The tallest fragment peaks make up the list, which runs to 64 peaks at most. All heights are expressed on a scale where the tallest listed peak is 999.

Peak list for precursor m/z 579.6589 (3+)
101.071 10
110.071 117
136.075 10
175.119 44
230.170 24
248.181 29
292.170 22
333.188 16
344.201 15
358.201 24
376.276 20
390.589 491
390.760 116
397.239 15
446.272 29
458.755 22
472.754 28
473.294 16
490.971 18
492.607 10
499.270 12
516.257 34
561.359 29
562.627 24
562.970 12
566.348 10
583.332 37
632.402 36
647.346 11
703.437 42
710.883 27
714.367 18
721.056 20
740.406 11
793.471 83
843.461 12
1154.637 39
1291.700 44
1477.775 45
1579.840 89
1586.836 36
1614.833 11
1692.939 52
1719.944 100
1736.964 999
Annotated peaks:
- y1, 175.12
- y3, 333.19
- y4, 446.27
- y5, 583.33
- y5++, 292.17
- y7, 793.47
- y7++, 397.24
- b4++, 358.20
- b5, 843.46
- b6++, 472.75
- b8, 1154.64
- b9, 1291.70
- p, 1736.96
- imm. Q, 101.07
- imm. H, 110.07
- cleaved tag, 230.17
Best candidate: [TMT6plex]-AREEQTPLHIASR - 0.99
PTMs: a TMT 6/10/11-plex tag on the N-terminus
Theoretical neutral mass: 1735.9532 Da
Precursor error: +0.9 ppm
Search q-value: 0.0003
Protein match: Ankyrin-2 (Ank2, Q8C8R3)
Residues the ladder does not order: A1-E4, P7-L8, A11-S12

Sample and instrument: Sample source (organism): Mus musculus. Experimental condition: material: brain myelin; mixed conditions: wild type and FA2H knockout at 6, 13 and 17 months. Peptides were produced with trypsin as the protease. Instrument for these spectra: LTQ Orbitrap Velos. Peaks come from MaxQuant's processed lists, in which most multiply charged fragments are given as 1+.